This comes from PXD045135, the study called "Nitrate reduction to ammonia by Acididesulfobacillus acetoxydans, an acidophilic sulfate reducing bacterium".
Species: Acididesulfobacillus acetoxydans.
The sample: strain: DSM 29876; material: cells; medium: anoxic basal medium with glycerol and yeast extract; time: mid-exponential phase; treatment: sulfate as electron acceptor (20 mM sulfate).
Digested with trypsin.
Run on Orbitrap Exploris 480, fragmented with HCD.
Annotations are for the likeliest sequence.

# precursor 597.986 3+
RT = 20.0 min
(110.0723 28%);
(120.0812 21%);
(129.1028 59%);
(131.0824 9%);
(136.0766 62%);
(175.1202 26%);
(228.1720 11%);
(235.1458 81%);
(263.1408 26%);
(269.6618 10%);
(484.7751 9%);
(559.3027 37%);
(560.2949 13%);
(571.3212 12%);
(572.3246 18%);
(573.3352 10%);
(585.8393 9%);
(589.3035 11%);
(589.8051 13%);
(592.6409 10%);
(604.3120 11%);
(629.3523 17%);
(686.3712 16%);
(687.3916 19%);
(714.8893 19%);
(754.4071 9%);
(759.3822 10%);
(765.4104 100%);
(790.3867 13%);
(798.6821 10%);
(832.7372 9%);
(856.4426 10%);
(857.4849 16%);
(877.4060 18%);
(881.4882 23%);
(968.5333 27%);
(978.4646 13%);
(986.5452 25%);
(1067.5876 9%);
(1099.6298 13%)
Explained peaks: 136.0766: Y immonium, 175.1202: y_1, 228.1720: internal VK, 235.1458: a_2, 263.1408: b_2, 484.7751: y_10-H2O^2, 559.3027: y_6, 585.8393: y_12^2, 629.3523: y_13^2, 686.3712: y_14^2, 687.3916: y_7, 714.8893: y_15^2, 765.4104: y_16^2, 968.5333: y_10-H2O, 986.5452: y_10, 1099.6298: y_11
Sequences that fit:
  YVTGNSAIEAVKGVGNGR | confident
Explained intensity: 58%
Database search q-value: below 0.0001
Precursor neutral mass: 1790.936 Da